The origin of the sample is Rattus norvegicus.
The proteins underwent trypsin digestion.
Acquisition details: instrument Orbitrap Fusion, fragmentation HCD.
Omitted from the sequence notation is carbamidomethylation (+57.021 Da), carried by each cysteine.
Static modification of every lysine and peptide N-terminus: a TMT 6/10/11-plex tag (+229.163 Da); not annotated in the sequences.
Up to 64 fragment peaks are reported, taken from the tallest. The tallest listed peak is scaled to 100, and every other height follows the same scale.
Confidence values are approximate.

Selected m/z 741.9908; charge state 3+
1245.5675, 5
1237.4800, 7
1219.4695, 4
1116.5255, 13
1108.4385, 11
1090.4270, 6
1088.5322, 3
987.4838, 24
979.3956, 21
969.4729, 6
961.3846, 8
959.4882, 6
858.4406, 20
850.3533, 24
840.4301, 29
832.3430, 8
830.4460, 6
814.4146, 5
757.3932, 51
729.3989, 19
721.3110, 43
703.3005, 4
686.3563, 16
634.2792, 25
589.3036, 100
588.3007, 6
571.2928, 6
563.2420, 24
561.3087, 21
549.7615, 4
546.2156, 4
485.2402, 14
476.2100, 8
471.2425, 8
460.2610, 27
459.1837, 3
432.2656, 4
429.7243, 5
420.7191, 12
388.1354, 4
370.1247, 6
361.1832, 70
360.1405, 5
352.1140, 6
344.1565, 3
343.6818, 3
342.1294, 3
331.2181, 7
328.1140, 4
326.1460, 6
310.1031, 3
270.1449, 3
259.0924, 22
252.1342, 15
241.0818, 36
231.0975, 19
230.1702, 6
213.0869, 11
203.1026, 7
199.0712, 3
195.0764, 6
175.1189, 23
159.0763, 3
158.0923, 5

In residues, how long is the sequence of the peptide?
18 amino acid residues.

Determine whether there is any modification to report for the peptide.
Nope.

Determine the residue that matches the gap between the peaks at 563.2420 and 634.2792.
A residue mass of 71.0371, that of alanine (A), matches the observed gap of 71.0372.

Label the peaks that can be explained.
y1 +R at 175.1189 | y3 +GE at 361.1832 | y4 +D at 476.2100 | y5 +S at 563.2420 | y6 +A at 634.2792 | y7 +S at 721.3110 | y8 +E at 850.3533 | y9 +E at 979.3956 | y10 +E at 1108.4385 | y11 +E at 1237.4800 | b1 +T at 331.2181 | b2 +E at 460.2610 | b3 +E at 589.3036 | b4 +P at 686.3563 | b5 +A at 757.3932 | b6 +T at 858.4406 | b7 +E at 987.4838 | b8 +E at 1116.5255 | b9 +E at 1245.5675 | y1-17 at 158.0923 | y3-17 at 344.1565 | y4-17 at 459.1837 | y5-17 at 546.2156 | y7-18 at 703.3005 | y8-18 at 832.3430 | y9-18 at 961.3846 | y10-18 at 1090.4270 | y11-18 at 1219.4695 | b3-18 at 571.2928 | b6-18 at 840.4301 | b7-18 at 969.4729 | a2 at 432.2656 | a3 at 561.3087 | a5 at 729.3989 | a6 at 830.4460 | a7 at 959.4882 | a8 at 1088.5322 | int. SA at 159.0763 | int. TE-28 at 203.1026 | int. TE-18 at 213.0869 | int. TE at 231.0975 | int. EE-18 at 241.0818 | int. PAT-18 at 252.1342 | int. EE at 259.0924 | int. PAT at 270.1449 | int. TEE-18 at 342.1294 | int. TEE at 360.1405 | int. EEE-18 at 370.1247 | int. EEE at 388.1354 | intact tag at 230.1702

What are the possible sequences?
* TEEPATEEEEESASDGER	99%